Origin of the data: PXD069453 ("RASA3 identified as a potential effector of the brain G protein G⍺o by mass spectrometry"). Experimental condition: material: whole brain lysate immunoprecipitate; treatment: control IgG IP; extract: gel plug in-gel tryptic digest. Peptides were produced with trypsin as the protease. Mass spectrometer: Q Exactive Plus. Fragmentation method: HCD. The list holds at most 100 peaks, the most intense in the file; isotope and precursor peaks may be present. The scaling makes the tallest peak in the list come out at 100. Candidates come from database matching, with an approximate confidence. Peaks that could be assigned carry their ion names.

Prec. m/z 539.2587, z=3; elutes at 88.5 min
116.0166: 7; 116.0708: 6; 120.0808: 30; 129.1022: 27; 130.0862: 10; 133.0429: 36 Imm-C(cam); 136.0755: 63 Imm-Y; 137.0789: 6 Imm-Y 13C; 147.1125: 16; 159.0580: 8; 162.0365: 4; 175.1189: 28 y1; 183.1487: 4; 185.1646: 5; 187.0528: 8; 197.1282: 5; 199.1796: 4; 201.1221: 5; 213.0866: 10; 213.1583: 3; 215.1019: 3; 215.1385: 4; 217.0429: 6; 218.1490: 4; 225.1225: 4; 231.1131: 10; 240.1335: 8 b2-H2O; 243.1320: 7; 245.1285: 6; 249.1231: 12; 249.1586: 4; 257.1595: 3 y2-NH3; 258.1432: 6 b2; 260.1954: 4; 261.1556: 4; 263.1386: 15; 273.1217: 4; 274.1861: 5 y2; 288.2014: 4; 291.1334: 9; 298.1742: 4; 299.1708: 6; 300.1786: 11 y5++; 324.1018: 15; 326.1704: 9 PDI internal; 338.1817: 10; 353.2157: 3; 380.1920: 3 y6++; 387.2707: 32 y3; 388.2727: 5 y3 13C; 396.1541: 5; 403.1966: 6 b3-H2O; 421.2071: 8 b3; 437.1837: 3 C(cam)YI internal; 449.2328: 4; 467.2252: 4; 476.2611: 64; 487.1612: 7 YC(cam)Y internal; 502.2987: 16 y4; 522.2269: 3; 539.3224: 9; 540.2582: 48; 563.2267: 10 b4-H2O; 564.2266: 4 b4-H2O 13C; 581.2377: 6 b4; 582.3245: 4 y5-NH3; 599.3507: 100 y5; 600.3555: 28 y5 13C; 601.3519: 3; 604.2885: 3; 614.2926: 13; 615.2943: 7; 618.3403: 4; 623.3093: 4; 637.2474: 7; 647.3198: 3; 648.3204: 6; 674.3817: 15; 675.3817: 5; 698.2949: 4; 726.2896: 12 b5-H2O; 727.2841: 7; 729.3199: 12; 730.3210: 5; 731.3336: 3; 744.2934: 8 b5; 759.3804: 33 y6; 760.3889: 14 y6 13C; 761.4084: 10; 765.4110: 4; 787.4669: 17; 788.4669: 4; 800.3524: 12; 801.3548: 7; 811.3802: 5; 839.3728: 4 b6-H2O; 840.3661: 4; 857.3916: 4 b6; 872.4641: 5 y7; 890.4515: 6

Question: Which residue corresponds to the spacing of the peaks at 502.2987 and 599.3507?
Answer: Spacing 97.0520 -> proline (P), residue mass 97.0528.

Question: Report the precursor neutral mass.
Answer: In daltons, 1614.754, from (m/z − 1.00728) × 3.

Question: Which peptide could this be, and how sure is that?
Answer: EKYC(cam)YIC(cam)PDIVR
Posterior probability: 99%
Next best: -

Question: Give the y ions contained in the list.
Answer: y1, y2, y3, y4, y5, y6 and y7.